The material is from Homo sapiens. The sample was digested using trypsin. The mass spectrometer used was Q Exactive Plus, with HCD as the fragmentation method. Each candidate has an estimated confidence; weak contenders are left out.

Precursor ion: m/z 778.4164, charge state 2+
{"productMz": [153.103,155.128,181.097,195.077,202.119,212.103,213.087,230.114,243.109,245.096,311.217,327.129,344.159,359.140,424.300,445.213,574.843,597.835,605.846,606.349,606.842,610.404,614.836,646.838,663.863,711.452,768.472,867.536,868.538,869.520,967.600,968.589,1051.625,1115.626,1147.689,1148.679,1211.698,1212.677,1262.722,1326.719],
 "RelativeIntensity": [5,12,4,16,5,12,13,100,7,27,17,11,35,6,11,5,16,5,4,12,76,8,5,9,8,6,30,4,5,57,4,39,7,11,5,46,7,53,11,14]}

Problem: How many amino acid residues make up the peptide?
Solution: It has 15 residues.

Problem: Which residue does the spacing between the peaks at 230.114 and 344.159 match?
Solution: Here the gap is 114.045, a match for asparagine (N) with its residue mass of 114.043.

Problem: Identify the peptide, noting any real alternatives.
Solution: TQNPM[Oxidation]VTGTSVLGVK[Label:13C(6)15N(2)]
Assignment confidence: confident, 99%

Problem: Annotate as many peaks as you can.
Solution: 155.128 y1, 311.217 y3, 424.300 y4, 610.404 y6, 711.452 y7, 768.472 y8, 869.520 y9, 968.589 y10, 1115.626 y11, 1212.677 y12, 606.842 y12++, 1326.719 y13, 663.863 y13++, 230.114 b2, 344.159 b3, 1051.625 y11-CH4SO, 1148.679 y12-CH4SO, 574.843 y12-CH4SO++, 597.835 y12-H2O++, 1262.722 y13-CH4SO, 212.103 b2-H2O, 213.087 b2-NH3, 327.129 b3-NH3, 202.119 a2, 243.109 int(QN), 245.096 int(PM[Oxidation]), 359.140 int(NPM[Oxidation]), 445.213 int(PM[Oxidation]VT)

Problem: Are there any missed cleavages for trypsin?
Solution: None.

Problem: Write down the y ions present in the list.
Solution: y1, y3, y4, y6, y7, y8, y9, y10, y11, y12 and y13.